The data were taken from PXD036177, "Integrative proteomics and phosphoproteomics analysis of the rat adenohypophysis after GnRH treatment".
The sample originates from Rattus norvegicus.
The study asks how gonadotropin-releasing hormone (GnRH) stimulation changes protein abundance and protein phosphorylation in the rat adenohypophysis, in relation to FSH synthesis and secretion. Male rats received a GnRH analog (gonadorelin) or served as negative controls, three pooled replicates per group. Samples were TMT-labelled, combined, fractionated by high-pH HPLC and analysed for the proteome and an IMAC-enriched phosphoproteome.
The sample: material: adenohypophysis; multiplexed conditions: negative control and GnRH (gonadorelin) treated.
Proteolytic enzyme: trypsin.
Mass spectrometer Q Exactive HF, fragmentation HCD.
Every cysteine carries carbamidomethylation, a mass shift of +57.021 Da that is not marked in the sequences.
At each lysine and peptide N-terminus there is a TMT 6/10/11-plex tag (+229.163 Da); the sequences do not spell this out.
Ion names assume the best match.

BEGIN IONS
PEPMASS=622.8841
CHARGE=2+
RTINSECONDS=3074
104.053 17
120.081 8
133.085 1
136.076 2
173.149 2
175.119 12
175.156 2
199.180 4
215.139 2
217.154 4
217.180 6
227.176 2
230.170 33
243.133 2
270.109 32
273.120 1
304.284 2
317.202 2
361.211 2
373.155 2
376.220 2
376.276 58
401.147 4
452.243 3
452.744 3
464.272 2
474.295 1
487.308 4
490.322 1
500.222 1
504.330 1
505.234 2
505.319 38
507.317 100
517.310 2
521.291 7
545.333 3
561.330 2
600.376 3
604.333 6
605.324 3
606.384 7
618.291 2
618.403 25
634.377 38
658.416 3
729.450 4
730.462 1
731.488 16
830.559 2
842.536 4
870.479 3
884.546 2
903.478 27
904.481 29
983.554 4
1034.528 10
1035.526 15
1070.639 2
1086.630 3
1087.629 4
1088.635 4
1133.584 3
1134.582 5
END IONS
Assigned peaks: immonium M (104.053) | y1 (175.119) | intact tag (230.170) | y2-NH3 (273.120) | b1 (361.211) | b2 (474.295) | b3 (545.333) | b4 (658.416) | b5 (729.450) | b6 (842.536) | b8 (1070.639)
Candidates, best first: {"MLALALLDR": "strong"}
Elemental formula: C53[13C]4H102N13[15N]O14S
Calculated monoisotopic mass: 1243.7525 Da
Mass error: +0.9 ppm
Explained intensity: 14%
Cleavages seen: 7 of 8
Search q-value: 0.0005
Observed mass: 1243.754 Da
Stretches of unproven order: L7-D8